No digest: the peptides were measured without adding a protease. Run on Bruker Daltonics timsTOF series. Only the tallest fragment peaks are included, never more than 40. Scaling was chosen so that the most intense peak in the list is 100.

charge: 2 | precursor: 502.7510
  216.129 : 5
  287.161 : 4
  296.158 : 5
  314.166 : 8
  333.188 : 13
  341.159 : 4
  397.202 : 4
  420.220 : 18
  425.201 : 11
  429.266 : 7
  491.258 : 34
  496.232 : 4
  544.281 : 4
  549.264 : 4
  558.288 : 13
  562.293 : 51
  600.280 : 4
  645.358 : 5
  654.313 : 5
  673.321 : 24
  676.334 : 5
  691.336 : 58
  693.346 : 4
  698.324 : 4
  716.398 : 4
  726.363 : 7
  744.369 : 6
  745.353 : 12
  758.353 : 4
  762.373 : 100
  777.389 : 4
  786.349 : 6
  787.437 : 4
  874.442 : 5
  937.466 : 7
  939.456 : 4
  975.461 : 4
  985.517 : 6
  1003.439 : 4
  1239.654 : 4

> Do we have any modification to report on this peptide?
No, nothing to report.

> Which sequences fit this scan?
ELAEAASKW 99%

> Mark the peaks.
y2+ at 333.188 | y3+ at 420.220 | y4+ at 491.258 | y5+ at 562.293 | y6+ at 691.336 | y7+ at 762.373 | b3+ at 314.166 | y5-H2O+ at 544.281 | y6-H2O+ at 673.321 | y7-H2O+ at 744.369 | y7-NH3+ at 745.353 | b3-H2O+ at 296.158 | b4-H2O+ at 425.201 | b5-H2O+ at 496.232 | b7-H2O+ at 654.313 | int SK at 216.129

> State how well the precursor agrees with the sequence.
m/z (calc) = 502.7560; error = -10.0 ppm.

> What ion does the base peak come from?
The ion at m/z 762.373 is y7+, corresponding to the last 7 residues (AEAASKW), charge 1+.

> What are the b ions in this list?
b3.

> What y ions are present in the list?
y2, y3, y4, y5, y6 and y7.